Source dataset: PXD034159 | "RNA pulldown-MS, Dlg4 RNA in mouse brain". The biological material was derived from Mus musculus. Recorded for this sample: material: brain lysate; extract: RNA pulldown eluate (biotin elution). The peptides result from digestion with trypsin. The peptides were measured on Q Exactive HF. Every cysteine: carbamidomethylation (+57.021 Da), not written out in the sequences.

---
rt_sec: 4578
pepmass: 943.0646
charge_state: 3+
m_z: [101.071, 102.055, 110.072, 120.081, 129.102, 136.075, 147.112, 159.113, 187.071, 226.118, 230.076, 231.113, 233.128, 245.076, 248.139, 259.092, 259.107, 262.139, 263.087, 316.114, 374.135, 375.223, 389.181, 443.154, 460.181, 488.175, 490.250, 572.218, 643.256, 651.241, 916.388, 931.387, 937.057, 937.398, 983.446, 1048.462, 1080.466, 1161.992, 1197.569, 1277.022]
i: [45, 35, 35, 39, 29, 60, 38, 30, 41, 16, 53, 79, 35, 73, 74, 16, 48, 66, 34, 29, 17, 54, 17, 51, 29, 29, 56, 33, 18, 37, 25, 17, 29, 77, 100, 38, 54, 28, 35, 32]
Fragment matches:
147.112 y(1) +K
262.139 y(2) +D
375.223 y(3) +I
490.250 y(4) +D
983.446 y(8)
1197.569 y(10) +TI
1080.466 y(18)++
1161.992 y(19)++ +Y
129.102 y(1)-H2O
1048.462 y(18)-CH4SO++
259.107 b(2)-NH3
374.135 b(3)-NH3
488.175 b(4)-NH3
651.241 b(5)-NH3
101.071 a(1)
248.139 a(2)
937.057 p-H2O+++
937.398 p-NH3+++
187.071 int(GE)
230.076 int(DN)
259.092 int(EE)
316.114 int(GEE)
102.055 E immonium
110.072 H immonium
120.081 F immonium
136.075 Y immonium
Putative peptide: QFDNYGEEFTM[Oxidation]HDTIGCYLDIDK
Probability correct: 0.90
Modified residues: oxidation on M11 | Molecular formula: C123H175N29O44S2 | Calculated monoisotopic mass: 2826.1789 Da | Bonds covered: 8 of 22 | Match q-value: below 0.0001 | Order not fixed by the main ion series: Q1-N4, G6-D13, T14-I15, G16-L19